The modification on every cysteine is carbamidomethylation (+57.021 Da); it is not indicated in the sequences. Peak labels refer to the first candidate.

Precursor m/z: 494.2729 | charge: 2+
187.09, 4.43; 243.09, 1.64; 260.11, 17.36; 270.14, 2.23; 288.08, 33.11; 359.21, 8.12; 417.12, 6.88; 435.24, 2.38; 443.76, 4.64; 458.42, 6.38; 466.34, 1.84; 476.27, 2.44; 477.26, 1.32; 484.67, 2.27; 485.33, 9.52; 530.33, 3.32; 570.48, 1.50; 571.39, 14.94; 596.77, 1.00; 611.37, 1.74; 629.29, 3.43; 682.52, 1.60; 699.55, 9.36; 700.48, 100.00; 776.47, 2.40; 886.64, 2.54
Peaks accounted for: 260.11 -> a2+ | 270.14 -> b2-H2O+ | 288.08 -> b2+ | 359.21 -> y3+ | 417.12 -> b3+ | 443.76 -> y7++ | 458.42 -> y4+ | 485.33 -> precursor-H2O++ | 530.33 -> b4+ | 571.39 -> y5+ | 611.37 -> b5-H2O+ | 629.29 -> b5+ | 682.52 -> y6-H2O+ | 700.48 -> y6+ | 776.47 -> b6+ | 886.64 -> y7+
First choice: TWELVFGK(+8)
Est. probability: 99%
Chemical formula: C42[13C]6H70N8[15N]2O12
Theoretical neutral mass: 986.5317 Da
Bond coverage: 6 of 7
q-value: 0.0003
Protein match: DUF4393 domain-containing protein (NWMN_0274, A0A0H3KFS4)
Measured neutral mass: 986.531 Da
Stretches of unproven order: G7-K8

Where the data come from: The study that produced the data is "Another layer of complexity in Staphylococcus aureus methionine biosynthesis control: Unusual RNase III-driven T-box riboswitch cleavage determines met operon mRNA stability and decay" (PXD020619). In terms of species, the sample is from Staphylococcus aureus subsp. aureus str. Newman. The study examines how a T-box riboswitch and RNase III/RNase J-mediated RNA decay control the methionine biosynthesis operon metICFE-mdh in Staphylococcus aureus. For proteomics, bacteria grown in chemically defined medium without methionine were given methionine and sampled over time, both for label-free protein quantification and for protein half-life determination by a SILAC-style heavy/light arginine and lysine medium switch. Conditions of this sample: strain: Newman; material: cells; medium: chemically defined medium without methionine; treatment: methionine addition after methionine deprivation; dose: 10 mM methionine. Enzymatic digestion was performed using trypsin. Fragment masses are of low resolution, good to about 0.5 m/z.